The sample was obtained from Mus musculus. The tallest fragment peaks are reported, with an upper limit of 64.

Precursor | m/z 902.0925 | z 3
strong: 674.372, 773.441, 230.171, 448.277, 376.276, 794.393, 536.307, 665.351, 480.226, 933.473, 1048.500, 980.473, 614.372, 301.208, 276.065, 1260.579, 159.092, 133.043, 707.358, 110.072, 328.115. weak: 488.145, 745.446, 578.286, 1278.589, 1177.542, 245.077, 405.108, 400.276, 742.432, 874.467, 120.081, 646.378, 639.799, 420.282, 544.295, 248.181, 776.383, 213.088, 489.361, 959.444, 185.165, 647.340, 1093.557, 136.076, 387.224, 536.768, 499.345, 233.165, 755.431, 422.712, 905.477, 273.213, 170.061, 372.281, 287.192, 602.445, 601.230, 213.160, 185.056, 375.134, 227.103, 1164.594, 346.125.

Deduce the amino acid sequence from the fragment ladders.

With m/z 902.0925 and charge 3+, the precursor has a neutral mass of 2703.256 Da.

The y series is read from the C-terminus and starts from water plus a proton (19.018):
y1 376.276: +357.258 = K(+229.16)
y2 536.307: +160.031 = C(+57.02)
y3 665.351: +129.044 = E
y4 794.393: +129.042 = E
y5 980.473: +186.080 = W
y6 1093.557: +113.084 = L/I
y7 1164.594: +71.037 = A
Last y -> MH+ (whole peptide): 1539.67 = a stretch of undetermined residues

b ladder, starting at 1.007 for a proton, read from the N-terminus:
b1 301.208: +300.201 = A with the terminal +229.16
b2 448.277: +147.069 = F
b4 674.372: +226.095 = a mass that would fit E + P
b5 773.441: +99.069 = V
b6 933.473: +160.032 = C(+57.02)
b7 1048.500: +115.027 = a mass that would fit D
b8 1177.542: +129.042 = E
b9 1278.589: +101.047 = T

Given the precursor mass, the b ion at 1278.589 and the y ion at 1164.594 break bonds that are 262.09 apart: a mass that would fit D + F, or M + M

From these steps alone: (+229.16)-AF[226.095]VC(+57.02)[115.027]ET[262.09]ALWEEC(+57.02)K(+229.16). Read L as L or I.

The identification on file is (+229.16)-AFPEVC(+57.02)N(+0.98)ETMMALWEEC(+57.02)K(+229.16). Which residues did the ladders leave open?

226.095 Da is PE, whose residues add up to 226.095.
115.027 Da is N(+0.98), whose residues add up to 115.027.
262.09 Da is MM, whose residues add up to 262.081.
Peptide mass: 2703.246 Da (calculated).

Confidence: 99%
Peak identities: y1 (376.276); y2 (536.307); y3 (665.351); y4 (794.393); y5 (980.473); y6 (1093.557); y7 (1164.594); b1 (301.208); b2 (448.277); b4 (674.372); b5 (773.441); b6 (933.473); b7 (1048.500); b8 (1177.542); b9 (1278.589); y3-H2O (647.340); y4-H2O (776.383); b5-H2O (755.431); b9-H2O (1260.579); a1 (273.213); a2 (420.282); a4 (646.378); a5 (745.446); a6 (905.477); int. PE (227.103); int. N(+0.98)E (245.077); int. C(+57.02)N(+0.98) (276.065); int. N(+0.98)ET-H2O (328.115); int. N(+0.98)ET (346.125); int. VC(+57.02)N(+0.98) (375.134); int. C(+57.02)N(+0.98)E (405.108); int. PEVC(+57.02)N(+0.98) (601.230); immonium F (120.081); immonium C(cam) (133.043); immonium W (159.092); intact tag (230.171)